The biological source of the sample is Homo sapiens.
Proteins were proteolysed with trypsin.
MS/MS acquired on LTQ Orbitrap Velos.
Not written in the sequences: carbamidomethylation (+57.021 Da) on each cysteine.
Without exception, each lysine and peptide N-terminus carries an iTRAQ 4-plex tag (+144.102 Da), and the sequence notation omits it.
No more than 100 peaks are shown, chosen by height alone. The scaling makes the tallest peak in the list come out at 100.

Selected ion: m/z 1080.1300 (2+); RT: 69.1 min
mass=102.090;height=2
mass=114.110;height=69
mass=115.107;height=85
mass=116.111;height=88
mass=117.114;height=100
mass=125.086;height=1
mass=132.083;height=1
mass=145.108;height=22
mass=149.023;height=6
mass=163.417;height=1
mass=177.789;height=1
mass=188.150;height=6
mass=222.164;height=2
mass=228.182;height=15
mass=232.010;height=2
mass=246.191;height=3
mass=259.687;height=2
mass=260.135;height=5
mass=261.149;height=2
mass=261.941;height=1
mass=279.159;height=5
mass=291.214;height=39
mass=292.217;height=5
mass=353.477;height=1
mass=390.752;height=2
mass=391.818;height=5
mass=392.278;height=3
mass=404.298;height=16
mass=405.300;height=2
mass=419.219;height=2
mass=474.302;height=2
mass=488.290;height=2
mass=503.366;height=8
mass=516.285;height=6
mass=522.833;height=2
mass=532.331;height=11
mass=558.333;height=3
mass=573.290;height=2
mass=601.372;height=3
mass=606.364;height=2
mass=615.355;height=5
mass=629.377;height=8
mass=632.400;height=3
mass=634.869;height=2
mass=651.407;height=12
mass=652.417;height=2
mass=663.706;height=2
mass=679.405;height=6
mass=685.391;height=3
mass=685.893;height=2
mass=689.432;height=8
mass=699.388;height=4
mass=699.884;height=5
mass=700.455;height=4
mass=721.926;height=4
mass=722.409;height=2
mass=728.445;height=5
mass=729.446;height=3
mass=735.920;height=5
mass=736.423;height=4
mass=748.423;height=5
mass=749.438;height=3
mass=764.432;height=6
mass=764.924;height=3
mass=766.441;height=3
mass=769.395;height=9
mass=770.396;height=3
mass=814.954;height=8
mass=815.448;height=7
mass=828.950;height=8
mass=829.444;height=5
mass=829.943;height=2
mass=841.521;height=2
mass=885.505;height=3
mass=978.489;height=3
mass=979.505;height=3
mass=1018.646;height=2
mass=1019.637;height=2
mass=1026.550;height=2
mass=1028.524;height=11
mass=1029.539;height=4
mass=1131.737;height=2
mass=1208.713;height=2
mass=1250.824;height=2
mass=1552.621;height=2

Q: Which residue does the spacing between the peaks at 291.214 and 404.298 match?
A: The spacing comes out at 113.084. That corresponds to leucine or isoleucine (L/I), residue mass 113.084.

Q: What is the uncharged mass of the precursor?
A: 2158.245 Da, from (m/z − 1.00728) × 2.

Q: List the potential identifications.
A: {"DKFSFDLGKGEVIK": "secure, 99%"}

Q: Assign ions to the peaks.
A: 291.214 = y_1, 404.298 = y_2, 503.366 = y_3, 632.400 = y_4, 689.432 = y_5, 1018.646 = y_7, 1131.737 = y_8, 260.135 = b_1, 532.331 = b_2, 679.405 = b_3, 766.441 = b_4, 1028.524 = b_6, 735.920 = b_9²⁺, 764.432 = b_10²⁺, 828.950 = b_11²⁺, 748.423 = b_4-H2O, 651.407 = a_3, 516.285 = int. GKGE, 558.333 = int. DLGK, 145.108 = intact tag, 114.110 = reporter, 115.107 = reporter, 116.111 = reporter, 117.114 = reporter, 292.217 = y_1+i, 405.300 = y_2+i, 652.417 = a_3+i, 736.423 = b_9²⁺+i, 749.438 = b_4-H2O+i, 764.924 = b_10²⁺+i, 829.444 = b_11²⁺+i, 829.943 = b_11²⁺+2i, 1019.637 = y_7+i, 1029.539 = b_6+i